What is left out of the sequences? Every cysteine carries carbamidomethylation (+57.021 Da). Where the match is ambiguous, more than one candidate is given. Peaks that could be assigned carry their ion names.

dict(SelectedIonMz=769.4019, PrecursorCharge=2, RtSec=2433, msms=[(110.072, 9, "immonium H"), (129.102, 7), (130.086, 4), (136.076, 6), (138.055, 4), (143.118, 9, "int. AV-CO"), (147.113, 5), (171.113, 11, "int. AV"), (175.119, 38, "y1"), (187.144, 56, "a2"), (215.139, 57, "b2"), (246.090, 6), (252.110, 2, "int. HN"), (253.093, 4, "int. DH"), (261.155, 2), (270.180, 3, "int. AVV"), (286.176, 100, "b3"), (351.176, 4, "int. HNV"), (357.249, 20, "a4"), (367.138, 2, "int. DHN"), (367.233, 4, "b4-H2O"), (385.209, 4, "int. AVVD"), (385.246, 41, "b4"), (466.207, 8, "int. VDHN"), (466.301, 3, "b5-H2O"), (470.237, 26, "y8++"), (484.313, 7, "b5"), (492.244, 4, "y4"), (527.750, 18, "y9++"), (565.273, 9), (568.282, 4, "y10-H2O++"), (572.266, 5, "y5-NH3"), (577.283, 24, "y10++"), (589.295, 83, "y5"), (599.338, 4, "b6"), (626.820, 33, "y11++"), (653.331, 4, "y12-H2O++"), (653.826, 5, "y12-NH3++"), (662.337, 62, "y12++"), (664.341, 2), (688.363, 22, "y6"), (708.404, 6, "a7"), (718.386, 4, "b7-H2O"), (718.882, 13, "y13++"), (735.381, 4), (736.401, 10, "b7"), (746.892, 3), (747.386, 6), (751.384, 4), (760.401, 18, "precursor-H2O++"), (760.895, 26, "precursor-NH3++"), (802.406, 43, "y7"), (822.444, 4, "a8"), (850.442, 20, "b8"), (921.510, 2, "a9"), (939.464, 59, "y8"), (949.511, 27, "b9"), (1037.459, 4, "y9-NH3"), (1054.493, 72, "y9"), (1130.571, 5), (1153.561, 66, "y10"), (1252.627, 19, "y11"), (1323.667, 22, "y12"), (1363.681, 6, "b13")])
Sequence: TLAVVDHNVPTTDR
Conf.: 99%
Molecular formula: C65H108N20O23
Error: -0.2 ppm
Intensity explained: 94%
Backbone bonds with an ion: 11 of 13
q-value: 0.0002
Measured neutral mass: 1536.789 Da
Order not shown by the fragments: T11-D13

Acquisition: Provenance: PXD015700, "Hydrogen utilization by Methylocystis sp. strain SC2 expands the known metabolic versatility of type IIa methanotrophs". The sample material stems from Methylocystis hydrogenophila. The sample: strain: SC2; material: cells. Enzyme: trypsin. Tandem mass spectra were obtained on Q Exactive.